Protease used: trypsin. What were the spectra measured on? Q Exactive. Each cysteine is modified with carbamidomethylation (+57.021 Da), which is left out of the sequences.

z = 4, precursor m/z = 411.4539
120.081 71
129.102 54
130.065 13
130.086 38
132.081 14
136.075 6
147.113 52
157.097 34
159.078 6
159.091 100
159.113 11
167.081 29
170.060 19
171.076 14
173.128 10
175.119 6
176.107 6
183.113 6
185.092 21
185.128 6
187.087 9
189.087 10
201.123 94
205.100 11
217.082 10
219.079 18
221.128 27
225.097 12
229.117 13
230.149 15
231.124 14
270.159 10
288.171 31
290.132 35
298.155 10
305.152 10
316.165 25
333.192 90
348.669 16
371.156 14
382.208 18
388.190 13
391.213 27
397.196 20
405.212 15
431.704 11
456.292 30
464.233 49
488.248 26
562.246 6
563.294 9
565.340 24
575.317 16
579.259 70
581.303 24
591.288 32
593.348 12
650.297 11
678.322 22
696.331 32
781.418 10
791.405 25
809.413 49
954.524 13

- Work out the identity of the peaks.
  y1	147.113
y2	333.192
y3	464.233
y4	579.259
y4^2	290.132
y5	650.297
b2	229.117
b5^2	305.152
b6	696.331
b6^2	348.669
b7	809.413
b7^2	405.212
y1-H2O	129.102
y1-NH3	130.086
y2-NH3	316.165
b5-H2O	591.288
b6-H2O	678.322
b7-H2O	791.405
b9-H2O^2	488.248
a2	201.123
a7	781.418
int PS-CO	157.097
int PS-H2O	167.081
int PS	185.092
int HS	225.097
int PSAD	371.156
immonium W	159.091

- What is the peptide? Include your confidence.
  1. DIDKHSLPSADMWK 99%